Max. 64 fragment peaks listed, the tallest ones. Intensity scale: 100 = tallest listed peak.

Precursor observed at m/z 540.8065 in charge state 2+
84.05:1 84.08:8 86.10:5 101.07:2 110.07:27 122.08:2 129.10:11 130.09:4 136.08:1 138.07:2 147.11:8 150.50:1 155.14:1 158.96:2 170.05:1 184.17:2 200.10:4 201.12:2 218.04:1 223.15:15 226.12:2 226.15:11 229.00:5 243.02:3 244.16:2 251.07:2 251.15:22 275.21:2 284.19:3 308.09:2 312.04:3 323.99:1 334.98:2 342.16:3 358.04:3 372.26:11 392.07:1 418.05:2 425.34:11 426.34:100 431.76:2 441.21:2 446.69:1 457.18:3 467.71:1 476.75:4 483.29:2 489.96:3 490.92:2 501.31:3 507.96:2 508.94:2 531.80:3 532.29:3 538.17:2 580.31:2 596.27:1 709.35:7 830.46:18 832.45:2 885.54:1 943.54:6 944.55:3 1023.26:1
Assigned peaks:
84.05,imm(E-H2O)
84.08,imm(K-NH3)
86.10,imm(L/I)
110.07,imm(H)
129.10,y1-H2O
130.09,y1-NH3
147.11,y1
223.15,a2
251.15,b2
275.21,y2
372.26,y3
483.29,y4-H2O
501.31,y4
531.80,precursor-H2O^2
532.29,precursor-NH3^2
580.31,b5
709.35,b6
830.46,y7
943.54,y8
Possible peptides: {"HLSLEEPKK": "99%"}
Mods: none
Molecular formula: C48H81N13O15
Monoisotopic mass: 1079.5975 Da
Precursor error: +0.9 ppm
Share of listed intensity explained: 43%
Bonds covered: 6 of 8
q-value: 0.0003
Protein match: Insulin-like growth factor-binding protein 2 (Igfbp2, P47877)
Protein positions: 189-197
Organism: Mus musculus
Neutral mass: 1079.598 Da
Order taken from the database: S3-E5

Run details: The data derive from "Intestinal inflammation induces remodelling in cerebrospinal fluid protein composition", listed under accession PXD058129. This one is from Mus musculus. Sample conditions: material: cerebrospinal fluid; extract: ENRICH-iST bead enrichment. Protease for the digest: trypsin. The measurements were made on Q Exactive.